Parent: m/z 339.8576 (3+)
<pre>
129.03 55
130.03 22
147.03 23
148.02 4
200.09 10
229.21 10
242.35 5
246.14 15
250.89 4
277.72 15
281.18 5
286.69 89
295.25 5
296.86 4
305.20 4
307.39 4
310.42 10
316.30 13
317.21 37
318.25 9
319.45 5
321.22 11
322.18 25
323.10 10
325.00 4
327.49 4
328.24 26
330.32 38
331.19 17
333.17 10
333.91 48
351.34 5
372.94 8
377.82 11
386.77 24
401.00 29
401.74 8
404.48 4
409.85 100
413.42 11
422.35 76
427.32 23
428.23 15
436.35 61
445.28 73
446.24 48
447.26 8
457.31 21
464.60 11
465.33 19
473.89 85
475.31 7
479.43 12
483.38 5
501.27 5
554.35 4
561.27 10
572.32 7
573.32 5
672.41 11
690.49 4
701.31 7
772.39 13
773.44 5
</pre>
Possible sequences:
* AKKEDEAVK | 99%
Formula: C43H76N12O16
Calculated mass: 1016.5502 Da
Error: +0.7 ppm
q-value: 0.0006
Protein: Trigger factor (tig, A0A1M6FL79)
Location: 285-293
Protein's organism: Butyrivibrio fibrisolvens
Neutral mass: 1016.551 Da
Fragment assignments:
m/z 129.03: y1-H2O
m/z 147.03: y1
m/z 200.09: b2
m/z 229.21: b4²⁺ or y2-NH3
m/z 246.14: y2
m/z 277.72: b5-H2O²⁺
m/z 281.18: y5²⁺
m/z 286.69: b5²⁺
m/z 317.21: y3
m/z 328.24: b3
m/z 333.91: precursor-H2O³⁺
m/z 351.34: b6²⁺
m/z 377.82: b7-H2O²⁺
m/z 386.77: b7²⁺
m/z 409.85: y7²⁺
m/z 427.32: b8-H2O²⁺
m/z 436.35: b8²⁺
m/z 457.31: b4
m/z 473.89: y8²⁺
m/z 554.35: b5-H2O
m/z 561.27: y5
m/z 572.32: b5
m/z 701.31: b6
m/z 772.39: b7
m/z 773.44: b7 13C

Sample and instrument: Conditions of this sample: medium: YCFA medium. Proteolysis was carried out with trypsin. Fragmentation = CID. Fragment masses are of low resolution, good to about 0.5 m/z.